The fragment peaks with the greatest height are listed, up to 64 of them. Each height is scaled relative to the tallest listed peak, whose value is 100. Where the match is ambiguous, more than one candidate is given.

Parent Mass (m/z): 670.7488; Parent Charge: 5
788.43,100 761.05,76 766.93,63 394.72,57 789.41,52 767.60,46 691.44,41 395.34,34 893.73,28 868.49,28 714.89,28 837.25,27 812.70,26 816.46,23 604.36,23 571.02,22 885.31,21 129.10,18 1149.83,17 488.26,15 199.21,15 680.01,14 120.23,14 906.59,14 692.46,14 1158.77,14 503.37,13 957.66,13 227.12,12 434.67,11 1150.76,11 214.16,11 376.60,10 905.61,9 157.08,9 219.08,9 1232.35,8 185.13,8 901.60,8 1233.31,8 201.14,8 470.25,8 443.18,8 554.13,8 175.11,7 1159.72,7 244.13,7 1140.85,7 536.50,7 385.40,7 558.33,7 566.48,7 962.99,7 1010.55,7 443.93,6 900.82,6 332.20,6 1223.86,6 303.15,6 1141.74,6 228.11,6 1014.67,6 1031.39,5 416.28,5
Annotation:
120.23,imm F
157.08,y1-H2O
175.11,y1
219.08,a2
303.15,y2
416.28,y3
470.25,b4-H2O
488.26,b4
503.37,y4
604.36,y5
691.44,y6
692.46,y6 13C
714.89,b18(3+)
788.43,y7
789.41,y7 13C
957.66,b16(2+)
1014.67,b17(2+)
1149.83,b20-H2O(2+)
1158.77,b20(2+)
1232.35,b21(2+)
First choice: MDKLLGELHNLRDQHLNNSSFVPSTSLQR (prob. 99%)
Modified residues: none
Chemical formula: C143H233N45O46S
Mass error: +2.4 ppm
Share of listed intensity explained: 36%
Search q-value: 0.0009
From protein: Pericentriolar material 1 protein (Pcm1, Q9R0L6)
Protein positions: 410-438
Taxon: Mus musculus
Precursor neutral mass: 3348.708 Da
Order not fixed by the main ion series: M1-L4, L5-L16

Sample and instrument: The sample was prepared from Mus musculus. Conditions of this sample: strain: TX1072 female embryonic stem cell line or derived clone; material: embryonic stem cell nuclear extract; extract: anti-FLAG immunoprecipitation, on-bead digest. Proteins were proteolysed with trypsin. The instrument in this experiment was Orbitrap Fusion; ions were fragmented by HCD. Fragment masses are of low resolution, good to about 0.5 m/z.